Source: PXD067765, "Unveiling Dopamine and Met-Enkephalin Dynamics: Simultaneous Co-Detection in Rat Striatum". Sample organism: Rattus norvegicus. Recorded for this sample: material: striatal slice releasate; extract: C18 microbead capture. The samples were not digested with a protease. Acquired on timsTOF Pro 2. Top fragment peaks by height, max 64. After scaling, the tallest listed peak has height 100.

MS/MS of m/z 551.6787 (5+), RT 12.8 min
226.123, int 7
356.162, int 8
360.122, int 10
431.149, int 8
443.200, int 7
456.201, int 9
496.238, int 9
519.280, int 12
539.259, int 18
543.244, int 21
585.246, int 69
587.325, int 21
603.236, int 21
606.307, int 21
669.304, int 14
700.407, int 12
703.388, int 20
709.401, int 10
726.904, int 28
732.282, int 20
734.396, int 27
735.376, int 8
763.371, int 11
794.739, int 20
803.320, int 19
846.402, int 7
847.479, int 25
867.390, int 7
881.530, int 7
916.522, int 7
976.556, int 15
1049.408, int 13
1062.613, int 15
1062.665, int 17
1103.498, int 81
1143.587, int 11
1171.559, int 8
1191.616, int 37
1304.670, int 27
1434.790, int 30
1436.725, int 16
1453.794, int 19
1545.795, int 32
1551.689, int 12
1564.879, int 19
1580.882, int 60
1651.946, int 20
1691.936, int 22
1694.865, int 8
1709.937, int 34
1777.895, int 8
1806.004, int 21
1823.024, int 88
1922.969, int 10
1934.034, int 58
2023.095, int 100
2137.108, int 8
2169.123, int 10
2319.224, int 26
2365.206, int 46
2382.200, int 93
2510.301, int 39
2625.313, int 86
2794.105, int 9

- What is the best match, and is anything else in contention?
  [+42.0106]-SDKPDM[+15.9949]AEIEKFDKSKLKKTETQ - 99%

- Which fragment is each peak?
  360.12  int. PDM[+15.9949]
456.20  int. DKPD
585.25  b5
606.31  y5
726.90  y12++
732.28  b6
734.40  y6
794.74  y20+++
803.32  b7
847.48  y7
1062.61  y9
1191.62  y20++
1304.67  b22++
1434.79  y12-H2O
1580.88  y13
1691.94  y14-H2O
1709.94  y14
1806.00  y15-NH3
1823.02  y15
1934.03  y16-H2O
2023.10  y17
2365.21  y20-NH3
2382.20  y20
2510.30  y21
2625.31  y22

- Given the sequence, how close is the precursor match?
  The error is -8.1 ppm relative to the theoretical m/z of 551.6831.